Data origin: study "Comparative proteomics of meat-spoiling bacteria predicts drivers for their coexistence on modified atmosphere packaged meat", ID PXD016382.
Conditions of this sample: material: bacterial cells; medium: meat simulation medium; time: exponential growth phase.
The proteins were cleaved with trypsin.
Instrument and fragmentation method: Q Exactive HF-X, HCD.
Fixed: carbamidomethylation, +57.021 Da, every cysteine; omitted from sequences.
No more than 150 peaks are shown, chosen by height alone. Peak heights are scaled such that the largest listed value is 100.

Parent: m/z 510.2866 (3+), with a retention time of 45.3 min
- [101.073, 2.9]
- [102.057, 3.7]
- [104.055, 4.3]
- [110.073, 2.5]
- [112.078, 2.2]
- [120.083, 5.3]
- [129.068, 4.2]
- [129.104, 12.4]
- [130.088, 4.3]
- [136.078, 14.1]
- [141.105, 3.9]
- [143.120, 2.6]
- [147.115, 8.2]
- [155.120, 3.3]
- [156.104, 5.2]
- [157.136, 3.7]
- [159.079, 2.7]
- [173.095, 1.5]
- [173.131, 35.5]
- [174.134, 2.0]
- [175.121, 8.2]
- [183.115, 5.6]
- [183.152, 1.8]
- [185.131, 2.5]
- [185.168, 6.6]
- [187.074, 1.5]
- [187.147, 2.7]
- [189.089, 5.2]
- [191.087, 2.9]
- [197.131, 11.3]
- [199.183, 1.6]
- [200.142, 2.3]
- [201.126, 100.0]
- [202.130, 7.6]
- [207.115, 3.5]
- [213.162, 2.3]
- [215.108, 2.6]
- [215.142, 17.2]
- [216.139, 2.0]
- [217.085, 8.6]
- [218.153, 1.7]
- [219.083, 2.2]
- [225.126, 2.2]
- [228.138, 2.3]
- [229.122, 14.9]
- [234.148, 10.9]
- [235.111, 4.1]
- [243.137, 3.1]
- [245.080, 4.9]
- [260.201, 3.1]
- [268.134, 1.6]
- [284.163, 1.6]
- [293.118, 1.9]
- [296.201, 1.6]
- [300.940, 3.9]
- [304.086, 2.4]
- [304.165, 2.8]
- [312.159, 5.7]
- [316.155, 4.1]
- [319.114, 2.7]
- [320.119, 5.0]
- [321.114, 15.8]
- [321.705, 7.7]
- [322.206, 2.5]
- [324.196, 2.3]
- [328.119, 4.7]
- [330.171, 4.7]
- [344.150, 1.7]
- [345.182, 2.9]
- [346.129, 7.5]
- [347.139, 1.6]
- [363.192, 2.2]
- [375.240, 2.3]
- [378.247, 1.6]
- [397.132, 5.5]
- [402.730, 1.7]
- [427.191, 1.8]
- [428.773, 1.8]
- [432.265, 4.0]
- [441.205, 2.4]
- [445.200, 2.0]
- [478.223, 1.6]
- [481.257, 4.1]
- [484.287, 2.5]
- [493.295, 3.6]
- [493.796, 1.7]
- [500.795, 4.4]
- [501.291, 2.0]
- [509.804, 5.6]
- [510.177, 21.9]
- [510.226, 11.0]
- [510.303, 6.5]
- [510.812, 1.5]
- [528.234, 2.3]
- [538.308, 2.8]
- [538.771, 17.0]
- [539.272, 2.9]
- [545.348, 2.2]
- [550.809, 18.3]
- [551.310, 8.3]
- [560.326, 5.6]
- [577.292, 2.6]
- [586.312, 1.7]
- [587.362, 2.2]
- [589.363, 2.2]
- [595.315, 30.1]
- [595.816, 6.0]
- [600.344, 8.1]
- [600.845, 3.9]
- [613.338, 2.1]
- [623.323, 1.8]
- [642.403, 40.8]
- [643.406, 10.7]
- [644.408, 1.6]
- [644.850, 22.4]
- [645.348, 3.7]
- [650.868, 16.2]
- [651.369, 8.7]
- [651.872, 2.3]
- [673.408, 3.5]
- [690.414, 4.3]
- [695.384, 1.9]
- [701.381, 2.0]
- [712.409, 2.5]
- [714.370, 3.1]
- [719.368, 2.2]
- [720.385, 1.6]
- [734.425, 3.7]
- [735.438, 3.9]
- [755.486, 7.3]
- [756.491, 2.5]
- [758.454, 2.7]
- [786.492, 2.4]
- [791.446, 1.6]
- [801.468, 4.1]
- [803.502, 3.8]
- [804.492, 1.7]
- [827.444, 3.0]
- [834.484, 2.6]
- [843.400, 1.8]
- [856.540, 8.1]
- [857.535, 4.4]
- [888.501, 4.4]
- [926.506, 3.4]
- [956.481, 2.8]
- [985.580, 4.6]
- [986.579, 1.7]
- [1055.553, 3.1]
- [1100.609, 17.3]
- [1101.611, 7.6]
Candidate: DITVDETLPIKER
Reliability: confident
Modified residues: none
Calculated mass: 1527.8144 Da
Explained intensity: 41%
Cleavages seen: 11 of 12
Neutral mass: 1527.838 Da
Residues the ladder does not order: D1-I2
Peak labels:
* 102.057 = E immonium
* 175.121 = y1
* 201.126 = a2
* 202.130 = a2 iso1
* 229.122 = b2
* 304.165 = y2
* 312.159 = b3-H2O
* 316.155 = int. TVD
* 321.705 = y5++
* 322.206 = y5++ iso1
* 328.119 = int. DET-H2O
* 330.171 = b3
* 344.150 = int. VDE
* 346.129 = int. DET
* 378.247 = y6++
* 428.773 = y7++
* 432.265 = y3
* 445.200 = int. TVDE
* 484.287 = y8-H2O++
* 493.295 = y8++
* 493.796 = y8++ iso1
* 545.348 = y4
* 550.809 = y9++
* 551.310 = y9++ iso1
* 600.344 = y10++
* 600.845 = y10++ iso1
* 642.403 = y5
* 643.406 = y5 iso1
* 644.408 = y5 iso2
* 650.868 = y11++
* 651.369 = y11++ iso1
* 651.872 = y11++ iso2
* 755.486 = y6
* 756.491 = y6 iso1
* 856.540 = y7
* 985.580 = y8
* 986.579 = y8 iso1
* 1100.609 = y9
* 1101.611 = y9 iso1